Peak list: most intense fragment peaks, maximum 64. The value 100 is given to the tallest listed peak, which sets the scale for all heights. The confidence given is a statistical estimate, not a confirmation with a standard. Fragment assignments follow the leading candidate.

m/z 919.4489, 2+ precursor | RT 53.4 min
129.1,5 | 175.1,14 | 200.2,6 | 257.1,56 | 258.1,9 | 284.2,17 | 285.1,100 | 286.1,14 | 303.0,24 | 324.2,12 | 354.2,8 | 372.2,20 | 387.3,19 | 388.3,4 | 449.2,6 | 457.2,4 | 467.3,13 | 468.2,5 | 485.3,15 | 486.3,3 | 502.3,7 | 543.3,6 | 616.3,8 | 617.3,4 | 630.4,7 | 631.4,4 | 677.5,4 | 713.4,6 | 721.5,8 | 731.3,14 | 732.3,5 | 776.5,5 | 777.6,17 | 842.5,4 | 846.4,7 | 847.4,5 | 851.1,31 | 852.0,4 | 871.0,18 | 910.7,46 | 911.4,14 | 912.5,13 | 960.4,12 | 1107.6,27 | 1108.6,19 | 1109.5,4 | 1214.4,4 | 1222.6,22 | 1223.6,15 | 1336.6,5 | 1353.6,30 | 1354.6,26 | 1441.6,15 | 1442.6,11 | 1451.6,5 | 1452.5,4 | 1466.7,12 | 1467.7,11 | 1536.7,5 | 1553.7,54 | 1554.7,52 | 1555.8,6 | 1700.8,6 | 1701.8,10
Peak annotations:
175.1 → y1
257.1 → a2
285.1 → b2
354.2 → b3-H2O
372.2 → b3
387.3 → y3
388.3 → y3 13C
457.2 → a4
467.3 → b4-H2O
485.3 → b4
486.3 → b4 13C
502.3 → y4
616.3 → b5
617.3 → b5 13C
630.4 → y5
631.4 → y5 13C
677.5 → y11^2
713.4 → b6-H2O
731.3 → b6
732.3 → b6 13C
777.6 → y13^2
846.4 → y7
851.1 → y14^2
910.7 → p-H2O^2
960.4 → y8
1107.6 → y9
1108.6 → y9 13C
1222.6 → y10
1223.6 → y10 13C
1353.6 → y11
1354.6 → y11 13C
1451.6 → b12
1452.5 → b12 13C
1466.7 → y12
1467.7 → y12 13C
1553.7 → y13
1554.7 → y13 13C
1700.8 → y14
Interpretation: HFSIMDFNSEKDIVR
P(correct): 99%
PTMs: none; Formula: C81H124N22O25S; Calculated mass: 1836.8829 Da; Explained intensity: 75%; Bonds covered: 12 of 14; Species: Homo sapiens; Observed mass: 1836.883 Da

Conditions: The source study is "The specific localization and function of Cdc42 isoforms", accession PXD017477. The sample was obtained from Homo sapiens. Digestion of the proteins employed trypsin. Fragmentation: HCD; instrument: Orbitrap Fusion. Fragment tolerance: 0.5 m/z.